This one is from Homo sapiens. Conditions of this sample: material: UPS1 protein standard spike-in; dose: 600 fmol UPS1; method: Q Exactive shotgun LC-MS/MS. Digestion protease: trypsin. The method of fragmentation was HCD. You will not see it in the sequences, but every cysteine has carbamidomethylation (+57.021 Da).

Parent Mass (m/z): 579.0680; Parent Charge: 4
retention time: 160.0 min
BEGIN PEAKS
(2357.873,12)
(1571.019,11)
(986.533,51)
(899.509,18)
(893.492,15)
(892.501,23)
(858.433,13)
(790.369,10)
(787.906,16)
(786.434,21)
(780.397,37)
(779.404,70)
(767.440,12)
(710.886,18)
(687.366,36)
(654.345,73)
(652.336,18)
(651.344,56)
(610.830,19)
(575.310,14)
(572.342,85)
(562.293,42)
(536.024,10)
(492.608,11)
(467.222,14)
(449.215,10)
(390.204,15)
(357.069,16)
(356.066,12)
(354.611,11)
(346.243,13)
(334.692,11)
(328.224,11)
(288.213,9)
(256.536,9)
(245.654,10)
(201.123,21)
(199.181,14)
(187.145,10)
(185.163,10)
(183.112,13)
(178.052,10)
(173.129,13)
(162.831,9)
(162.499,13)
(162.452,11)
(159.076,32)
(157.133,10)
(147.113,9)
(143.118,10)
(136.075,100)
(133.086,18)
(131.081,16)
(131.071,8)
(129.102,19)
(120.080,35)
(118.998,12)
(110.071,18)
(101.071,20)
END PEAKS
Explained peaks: 101.071: immonium Q, 110.071: immonium H, 129.102: y1-H2O+, 131.081: internal SA-CO, 136.075: immonium Y, 147.113: y1+, 159.076: internal SA, 201.123: a2+, 346.243: y3+, 390.204: b7++, 449.215: b4-H2O+, 467.222: b4+, 562.293: b5-H2O+, 572.342: y5+, 575.310: y10++, 610.830: y11++, 651.344: b6+, 654.345: y12++, 687.366: y6+, 710.886: y13++, 779.404: b7+, 786.434: y7+, 899.509: y8+
Top hit: DIHTLAQLISAYSLVDPEKAK with an M+1 precursor - high
Modifications: none; Backbone bonds with an ion: 13 of 20; Protein match: Signal recognition particle subunit SRP72 (SRP72, O76094); Protein positions: 480-500; Protein's organism: Homo sapiens; Precursor neutral mass: 2312.243 Da (M+1 peak)